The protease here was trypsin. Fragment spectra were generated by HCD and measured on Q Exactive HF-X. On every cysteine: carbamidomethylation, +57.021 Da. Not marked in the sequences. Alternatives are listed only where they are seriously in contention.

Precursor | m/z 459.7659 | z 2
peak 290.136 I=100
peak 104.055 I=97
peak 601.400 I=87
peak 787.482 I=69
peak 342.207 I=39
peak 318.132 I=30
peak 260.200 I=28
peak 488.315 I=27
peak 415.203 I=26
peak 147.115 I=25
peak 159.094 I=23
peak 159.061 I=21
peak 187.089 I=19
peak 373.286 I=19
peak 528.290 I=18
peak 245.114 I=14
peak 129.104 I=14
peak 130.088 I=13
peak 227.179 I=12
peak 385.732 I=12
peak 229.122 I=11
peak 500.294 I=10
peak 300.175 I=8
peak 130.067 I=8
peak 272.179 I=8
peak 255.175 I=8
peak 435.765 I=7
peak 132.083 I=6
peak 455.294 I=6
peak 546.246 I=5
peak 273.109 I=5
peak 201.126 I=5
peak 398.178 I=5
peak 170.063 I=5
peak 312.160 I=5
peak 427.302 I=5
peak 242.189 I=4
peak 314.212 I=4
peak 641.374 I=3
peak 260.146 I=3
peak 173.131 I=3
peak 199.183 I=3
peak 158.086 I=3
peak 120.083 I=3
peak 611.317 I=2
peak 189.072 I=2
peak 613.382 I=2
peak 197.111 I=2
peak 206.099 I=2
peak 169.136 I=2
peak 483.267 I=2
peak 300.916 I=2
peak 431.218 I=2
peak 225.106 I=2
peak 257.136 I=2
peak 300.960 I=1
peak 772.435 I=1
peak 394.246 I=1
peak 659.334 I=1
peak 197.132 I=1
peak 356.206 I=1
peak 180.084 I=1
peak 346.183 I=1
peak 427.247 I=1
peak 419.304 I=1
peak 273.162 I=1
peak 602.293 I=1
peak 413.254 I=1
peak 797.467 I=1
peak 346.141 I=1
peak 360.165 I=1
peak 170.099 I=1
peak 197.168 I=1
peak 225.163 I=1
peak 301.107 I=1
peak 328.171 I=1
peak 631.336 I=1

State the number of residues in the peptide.
Length: 7 residues.

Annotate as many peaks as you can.
m/z 147.115: y(1) +K
m/z 260.200: y(2) +I
m/z 373.286: y(3) +I
m/z 488.315: y(4) +D
m/z 601.400: y(5) +I
m/z 787.482: y(6) +W
m/z 394.246: y(6)++
m/z 318.132: b(2) +MW
m/z 431.218: b(3) +I
m/z 546.246: b(4) +D
m/z 659.334: b(5) +I
m/z 129.104: y(1)-H2O
m/z 130.088: y(1)-NH3
m/z 242.189: y(2)-H2O
m/z 385.732: y(6)-NH3++
m/z 290.136: a(2)
m/z 631.336: a(5)
m/z 199.183: int. II-CO
m/z 201.126: int. ID-CO
m/z 227.179: int. II
m/z 229.122: int. ID
m/z 272.179: int. WI-CO
m/z 300.175: int. WI
m/z 342.207: int. IDI
m/z 415.203: int. WID
m/z 455.294: int. IDII
m/z 528.290: int. WIDI
m/z 104.055: immonium M
m/z 159.094: immonium W

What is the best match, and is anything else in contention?
1) MWIDIIK, probability 0.99

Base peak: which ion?
m/z 290.136, ion a(2), the first 2 residues (MW), charge 1+, minus CO.